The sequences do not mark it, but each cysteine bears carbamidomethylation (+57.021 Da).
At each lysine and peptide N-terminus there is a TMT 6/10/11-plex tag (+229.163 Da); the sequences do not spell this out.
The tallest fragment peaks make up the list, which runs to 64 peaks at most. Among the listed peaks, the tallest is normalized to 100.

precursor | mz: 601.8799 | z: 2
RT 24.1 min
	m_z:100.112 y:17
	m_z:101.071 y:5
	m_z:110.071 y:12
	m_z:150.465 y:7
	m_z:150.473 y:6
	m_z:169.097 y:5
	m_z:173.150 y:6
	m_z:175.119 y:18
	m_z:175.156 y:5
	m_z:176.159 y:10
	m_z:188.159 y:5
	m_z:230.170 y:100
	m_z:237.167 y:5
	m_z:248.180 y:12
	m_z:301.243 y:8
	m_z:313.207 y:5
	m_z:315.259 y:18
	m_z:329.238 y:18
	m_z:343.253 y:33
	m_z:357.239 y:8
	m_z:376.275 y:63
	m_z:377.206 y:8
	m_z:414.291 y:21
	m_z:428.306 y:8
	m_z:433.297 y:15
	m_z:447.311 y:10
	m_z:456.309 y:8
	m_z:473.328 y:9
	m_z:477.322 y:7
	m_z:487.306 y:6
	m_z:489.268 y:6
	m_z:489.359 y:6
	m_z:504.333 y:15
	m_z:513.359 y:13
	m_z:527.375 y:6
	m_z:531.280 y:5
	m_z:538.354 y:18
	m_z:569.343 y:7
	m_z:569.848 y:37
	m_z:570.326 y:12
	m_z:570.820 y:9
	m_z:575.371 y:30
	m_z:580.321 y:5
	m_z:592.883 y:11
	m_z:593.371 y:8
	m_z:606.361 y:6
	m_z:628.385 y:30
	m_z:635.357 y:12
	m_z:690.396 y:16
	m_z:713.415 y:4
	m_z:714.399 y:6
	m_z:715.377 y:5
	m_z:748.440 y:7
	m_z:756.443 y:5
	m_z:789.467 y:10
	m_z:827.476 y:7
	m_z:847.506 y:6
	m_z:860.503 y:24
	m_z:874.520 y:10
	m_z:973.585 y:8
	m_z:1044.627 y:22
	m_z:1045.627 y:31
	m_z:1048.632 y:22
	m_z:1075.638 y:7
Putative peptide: IAVDQAK (99%)
PTMs: only the fixed ones
Share of listed intensity explained: 44%
Bond coverage: 6 of 6
Precursor neutral mass: 1201.745 Da
Explained peaks: 101.07 -> imm Q, 230.17 -> whole tag, 315.26 -> a1+, 343.25 -> b1+, 376.28 -> y1+, 414.29 -> b2+, 447.31 -> y2+, 513.36 -> b3+, 575.37 -> y3+, 628.39 -> b4+, 690.40 -> y4+, 756.44 -> b5+, 789.47 -> y5+, 827.48 -> b6+, 860.50 -> y6+

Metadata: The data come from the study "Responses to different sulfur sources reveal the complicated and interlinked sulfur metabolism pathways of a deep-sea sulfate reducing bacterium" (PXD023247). Source organism: Oceanidesulfovibrio marinus. The digesting enzyme was trypsin. Instrument: Q Exactive Plus, HCD.